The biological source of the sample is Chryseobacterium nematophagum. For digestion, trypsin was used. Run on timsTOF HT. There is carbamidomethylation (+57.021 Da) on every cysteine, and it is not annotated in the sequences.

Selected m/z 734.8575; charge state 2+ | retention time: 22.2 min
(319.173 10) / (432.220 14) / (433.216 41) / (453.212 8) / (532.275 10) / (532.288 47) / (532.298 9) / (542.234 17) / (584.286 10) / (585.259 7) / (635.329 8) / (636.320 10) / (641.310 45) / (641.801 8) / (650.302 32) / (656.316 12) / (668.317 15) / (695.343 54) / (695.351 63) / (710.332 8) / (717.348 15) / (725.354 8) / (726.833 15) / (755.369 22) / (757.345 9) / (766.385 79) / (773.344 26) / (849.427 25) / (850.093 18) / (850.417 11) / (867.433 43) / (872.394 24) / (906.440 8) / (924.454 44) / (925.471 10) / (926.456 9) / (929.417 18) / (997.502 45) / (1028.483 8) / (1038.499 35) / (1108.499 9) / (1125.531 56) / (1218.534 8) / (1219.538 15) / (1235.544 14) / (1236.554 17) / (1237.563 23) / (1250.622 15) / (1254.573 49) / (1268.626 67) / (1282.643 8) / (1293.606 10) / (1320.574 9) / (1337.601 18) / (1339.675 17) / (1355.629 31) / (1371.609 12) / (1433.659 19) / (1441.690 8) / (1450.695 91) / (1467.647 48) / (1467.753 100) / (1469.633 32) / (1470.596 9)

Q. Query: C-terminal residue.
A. Arginine (R).

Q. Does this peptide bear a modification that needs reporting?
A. Nope.

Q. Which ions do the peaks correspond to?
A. 319.173: y_3 | 433.216: y_4 | 532.288: y_5 | 585.259: b_6-NH3 | 695.351: y_6 | 757.345: b_8-NH3 | 766.385: y_7 | 849.427: y_8-H2O | 867.433: y_8 | 906.440: y_9-H2O | 924.454: y_9 | 1038.499: y_10 | 1108.499: y_11-NH3 | 1125.531: y_11 | 1236.554: y_12-H2O | 1237.563: b_12 | 1254.573: y_12 | 1337.601: y_13-H2O | 1355.629: y_13

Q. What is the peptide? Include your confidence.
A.
* ITESNGTAYVNSGR | confident, 99%

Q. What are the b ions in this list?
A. b12.

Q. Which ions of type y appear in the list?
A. y3, y4, y5, y6, y7, y8, y9, y10, y11, y12 and y13.